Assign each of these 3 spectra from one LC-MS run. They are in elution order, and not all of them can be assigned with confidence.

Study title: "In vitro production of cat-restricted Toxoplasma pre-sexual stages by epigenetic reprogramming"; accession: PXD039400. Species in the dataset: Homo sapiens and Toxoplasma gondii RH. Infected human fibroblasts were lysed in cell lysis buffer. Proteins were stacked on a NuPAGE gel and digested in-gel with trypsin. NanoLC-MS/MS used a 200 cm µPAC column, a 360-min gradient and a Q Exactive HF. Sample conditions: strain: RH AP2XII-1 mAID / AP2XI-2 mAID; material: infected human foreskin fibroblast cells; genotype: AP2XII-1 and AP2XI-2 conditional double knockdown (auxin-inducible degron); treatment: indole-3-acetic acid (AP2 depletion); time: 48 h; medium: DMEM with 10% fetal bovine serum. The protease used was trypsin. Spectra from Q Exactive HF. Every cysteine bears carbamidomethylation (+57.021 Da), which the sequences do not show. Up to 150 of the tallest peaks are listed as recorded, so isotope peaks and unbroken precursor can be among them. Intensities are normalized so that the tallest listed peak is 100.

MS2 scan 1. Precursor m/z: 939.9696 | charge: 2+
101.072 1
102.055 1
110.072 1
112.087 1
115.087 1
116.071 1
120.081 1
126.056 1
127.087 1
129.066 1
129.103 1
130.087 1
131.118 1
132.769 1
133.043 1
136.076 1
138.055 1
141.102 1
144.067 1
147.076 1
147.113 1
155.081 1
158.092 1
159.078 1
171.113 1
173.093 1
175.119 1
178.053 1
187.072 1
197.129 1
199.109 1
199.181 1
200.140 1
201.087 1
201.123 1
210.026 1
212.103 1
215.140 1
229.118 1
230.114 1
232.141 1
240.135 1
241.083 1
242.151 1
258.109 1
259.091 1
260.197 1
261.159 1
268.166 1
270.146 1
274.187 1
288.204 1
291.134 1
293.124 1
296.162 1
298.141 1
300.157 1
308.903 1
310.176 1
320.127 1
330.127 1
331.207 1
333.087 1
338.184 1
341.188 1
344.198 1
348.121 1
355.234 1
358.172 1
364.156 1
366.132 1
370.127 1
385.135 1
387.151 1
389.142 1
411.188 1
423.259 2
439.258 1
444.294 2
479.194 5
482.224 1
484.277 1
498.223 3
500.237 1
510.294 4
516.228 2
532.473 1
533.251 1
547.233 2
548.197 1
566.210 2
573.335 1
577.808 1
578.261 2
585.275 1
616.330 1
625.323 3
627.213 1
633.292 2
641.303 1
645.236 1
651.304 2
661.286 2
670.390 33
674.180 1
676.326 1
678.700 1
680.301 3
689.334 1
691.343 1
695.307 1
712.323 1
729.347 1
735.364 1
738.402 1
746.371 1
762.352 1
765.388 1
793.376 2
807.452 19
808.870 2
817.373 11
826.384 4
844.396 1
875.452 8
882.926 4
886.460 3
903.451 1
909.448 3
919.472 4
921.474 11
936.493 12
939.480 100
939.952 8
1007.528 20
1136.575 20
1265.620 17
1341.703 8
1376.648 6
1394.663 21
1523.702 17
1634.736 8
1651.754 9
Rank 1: LIQEEEEAEHPELVGR selected as M+1
Posterior probability: 99%
Mods: none | Theoretical neutral mass: 1876.9167 Da | Share of listed intensity explained: 51% | Backbone bonds with an ion: 15 of 15 | Organism: Toxoplasma gondii
Peak identities: y(6) 670.390 | y(12) 1394.663 | y(10) 1136.575 | y(9) 1007.528 | y(7) 807.452 | y(11) 1265.620 | y(13) 1523.702 | y(8) 936.493 | y(14)-H2O^2+ 817.373 | y(14) 1651.754 | y(14)-NH3 1634.736 | y(12)-H2O 1376.648 | y(15)^2+ 882.926 | y(14)^2+ 826.384 | y(8)-NH3 919.472 | y(4) 444.294 | a(2) 199.181 | internal QEE 387.151 | b(3) 355.234 | internal QE 258.109 | y(13)^2+ 762.352 | y(2) 232.141 | y(3) 331.207 | b(4) 484.277 | y(1) 175.119 | internal EE-H2O 241.083 | y(5) 573.335 | internal IQEE 500.237 | internal PELV 439.258 | internal IQ 242.151 | internal EE 259.091 | internal EA 201.087 | internal QE-CO 230.114 | imm H 110.072 | imm Q 101.072 | internal EA-CO 173.093 | imm E 102.055 | y(1)-NH3 158.092 | imm R-NH3 112.087

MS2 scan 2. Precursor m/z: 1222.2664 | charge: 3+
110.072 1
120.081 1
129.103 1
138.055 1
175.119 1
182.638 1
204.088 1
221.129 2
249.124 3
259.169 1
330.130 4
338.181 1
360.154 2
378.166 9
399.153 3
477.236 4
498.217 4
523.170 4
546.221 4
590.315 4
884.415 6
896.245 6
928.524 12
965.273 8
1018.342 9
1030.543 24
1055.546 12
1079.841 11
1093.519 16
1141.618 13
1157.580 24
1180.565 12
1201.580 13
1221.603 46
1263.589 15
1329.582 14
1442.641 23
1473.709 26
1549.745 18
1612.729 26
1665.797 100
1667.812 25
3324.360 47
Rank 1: TFEVLEPLKDLCN[Deamidated]LEHLGLDM[Oxidation]SPISNQSEYR
Posterior probability: 65%
Alternative assignments: TFEVLEPLKDLCNLEHLGLDM[Oxidation]SPISNQSEYR selected as M+1, probability 25%
Organism: Toxoplasma gondii
Peak identities for the leading candidate: y(25)^2+ 1473.709 | y(14) 1612.729 | y(12) 1442.641 | y(9) 1093.519 | b(18)^2+ 1055.546 | y(10) 1180.565 | b(3) 378.166 | b(4) 477.236 | b(5) 590.315 | b(2) 249.124 | a(2) 221.129 | b(3)-H2O 360.154 | y(2) 338.181 | imm F 120.081 | imm H 110.072 | y(1) 175.119

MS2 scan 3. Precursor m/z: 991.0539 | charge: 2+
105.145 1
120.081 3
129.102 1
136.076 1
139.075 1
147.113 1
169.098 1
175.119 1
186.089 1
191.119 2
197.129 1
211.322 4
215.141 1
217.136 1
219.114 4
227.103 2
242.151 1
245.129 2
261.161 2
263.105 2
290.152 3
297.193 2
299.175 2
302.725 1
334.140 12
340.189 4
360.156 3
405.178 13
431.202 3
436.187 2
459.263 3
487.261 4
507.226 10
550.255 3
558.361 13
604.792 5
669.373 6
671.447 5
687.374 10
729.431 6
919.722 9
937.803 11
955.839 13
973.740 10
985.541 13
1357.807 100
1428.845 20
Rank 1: AFDAFAPELFSLIGQIIK selected as M+1
Posterior probability: 90%
Mods: none | Theoretical neutral mass: 1979.0768 Da | Share of listed intensity explained: 63% | Backbone bonds with an ion: 8 of 17 | Organism: Toxoplasma gondii
Peak identities: y(12) 1357.807 | y(13) 1428.845 | y(5) 558.361 | b(4) 405.178 | b(3) 334.140 | internal PELFSL 687.374 | y(6) 671.447 | internal PEL 340.189 | b(2) 219.114 | internal AFA 290.152 | imm F 120.081 | internal PE 227.103 | a(2) 191.119 | internal FD 263.105 | internal LF 261.161 | internal QI 242.151 | y(1)-H2O 129.102 | y(1) 147.113 | internal GQ 186.089 | internal AP 169.098